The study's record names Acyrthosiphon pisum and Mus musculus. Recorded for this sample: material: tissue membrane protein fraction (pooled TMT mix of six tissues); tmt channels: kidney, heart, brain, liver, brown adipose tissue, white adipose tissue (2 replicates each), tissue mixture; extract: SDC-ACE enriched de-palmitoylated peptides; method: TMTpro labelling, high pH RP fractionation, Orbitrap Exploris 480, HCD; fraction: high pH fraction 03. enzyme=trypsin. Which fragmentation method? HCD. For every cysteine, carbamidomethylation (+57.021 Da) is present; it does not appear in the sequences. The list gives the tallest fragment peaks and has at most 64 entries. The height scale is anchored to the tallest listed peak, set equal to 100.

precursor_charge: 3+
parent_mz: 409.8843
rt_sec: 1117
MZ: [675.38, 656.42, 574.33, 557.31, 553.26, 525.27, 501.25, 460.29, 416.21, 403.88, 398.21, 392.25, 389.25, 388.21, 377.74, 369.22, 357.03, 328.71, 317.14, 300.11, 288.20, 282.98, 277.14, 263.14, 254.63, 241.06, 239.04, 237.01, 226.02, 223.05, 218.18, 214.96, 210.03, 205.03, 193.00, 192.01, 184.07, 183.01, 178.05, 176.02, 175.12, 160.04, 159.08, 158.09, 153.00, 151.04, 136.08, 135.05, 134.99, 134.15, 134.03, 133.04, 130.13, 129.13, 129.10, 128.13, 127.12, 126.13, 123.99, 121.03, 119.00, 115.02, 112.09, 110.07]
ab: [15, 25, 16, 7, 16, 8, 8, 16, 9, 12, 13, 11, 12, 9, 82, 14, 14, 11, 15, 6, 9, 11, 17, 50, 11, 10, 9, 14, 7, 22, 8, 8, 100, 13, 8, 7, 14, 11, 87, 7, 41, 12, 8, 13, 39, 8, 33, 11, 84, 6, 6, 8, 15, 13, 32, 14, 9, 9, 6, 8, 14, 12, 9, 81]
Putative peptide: CRVHTNATIR
How sure: 99%
Lower-ranked matches: none
Precursor mass error: +0.7 ppm
Matched intensity: 27%
Bond coverage: 8 of 9
Precursor neutral mass: 1226.631 Da
Cleavage: one end was not made by the enzyme
Order taken from the database: C1-R2
Ion assignments: 110.07 = imm(H) | 175.12 = y1 | 277.14 = b4²⁺ | 553.26 = b4 | 460.29 = y4 | 574.33 = y5 | 675.38 = y6 | 317.14 = b2 | 158.09 = y1-NH3 | 398.21 = y7-NH3²⁺ | 403.88 = precursor-H2O³⁺ | 389.25 = y3 | 112.09 = imm(R-NH3) | 388.21 = a3 | 416.21 = b3 | 288.20 = y2 | 525.27 = a4 | 133.04 = a1 | 557.31 = y5-NH3 | 300.11 = b2-NH3